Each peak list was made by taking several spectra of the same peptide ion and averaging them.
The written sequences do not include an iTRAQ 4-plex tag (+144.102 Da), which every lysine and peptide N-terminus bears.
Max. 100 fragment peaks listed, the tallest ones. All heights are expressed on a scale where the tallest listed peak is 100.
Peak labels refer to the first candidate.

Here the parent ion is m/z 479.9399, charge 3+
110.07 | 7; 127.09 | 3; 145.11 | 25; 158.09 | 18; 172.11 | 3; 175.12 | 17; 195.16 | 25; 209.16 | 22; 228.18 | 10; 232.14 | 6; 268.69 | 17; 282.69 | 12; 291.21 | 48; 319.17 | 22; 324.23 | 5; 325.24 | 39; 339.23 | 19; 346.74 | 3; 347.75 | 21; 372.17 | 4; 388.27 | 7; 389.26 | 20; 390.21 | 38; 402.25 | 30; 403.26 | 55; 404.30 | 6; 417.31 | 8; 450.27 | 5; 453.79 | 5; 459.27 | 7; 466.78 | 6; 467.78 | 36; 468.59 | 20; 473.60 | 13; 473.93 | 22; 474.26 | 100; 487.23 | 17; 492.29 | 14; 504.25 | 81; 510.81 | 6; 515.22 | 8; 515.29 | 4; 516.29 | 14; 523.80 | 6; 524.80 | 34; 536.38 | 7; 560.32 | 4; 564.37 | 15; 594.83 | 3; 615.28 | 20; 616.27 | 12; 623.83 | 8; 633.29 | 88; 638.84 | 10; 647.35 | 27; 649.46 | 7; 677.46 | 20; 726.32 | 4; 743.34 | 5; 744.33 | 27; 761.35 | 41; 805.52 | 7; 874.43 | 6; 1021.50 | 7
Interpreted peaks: 175.12 [y1 +R], 232.14 [y2 +G], 319.17 [y3 +S], 390.21 [y4 +A], 504.25 [y5 +N], 633.29 [y6 +E], 761.35 [y7 +Q], 874.43 [y8 +L], 1021.50 [y9 +F], 417.31 [b1 +K], 209.16 [b1(2+)], 564.37 [b2 +F], 282.69 [b2(2+)], 677.46 [b3 +L], 339.23 [b3(2+)], 805.52 [b4 +Q], 403.26 [b4(2+)], 467.78 [b5(2+) +E], 524.80 [b6(2+) +N], 560.32 [b7(2+) +A], 158.09 [y1-17], 487.23 [y5-17], 615.28 [y6-18], 616.27 [y6-17], 743.34 [y7-18], 744.33 [y7-17], 372.17 [y7-18(2+)], 459.27 [b5-17(2+)], 516.29 [b6-17(2+)], 594.83 [b8-18(2+)], 623.83 [b9-17(2+)], 536.38 [a2], 649.46 [a3], 473.93 [precursor-18(3+)], 474.26 [precursor-17(3+)], 145.11 [tag ion]
Sequences that fit: {"KFLQENASGR": "99%"}
Calculated mass: 1436.7979 Da
Bond coverage: 9 of 9
Order not fixed by the main ion series: none

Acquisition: The sample was obtained from Plasmodium falciparum. Peptide fragmentation: HCD.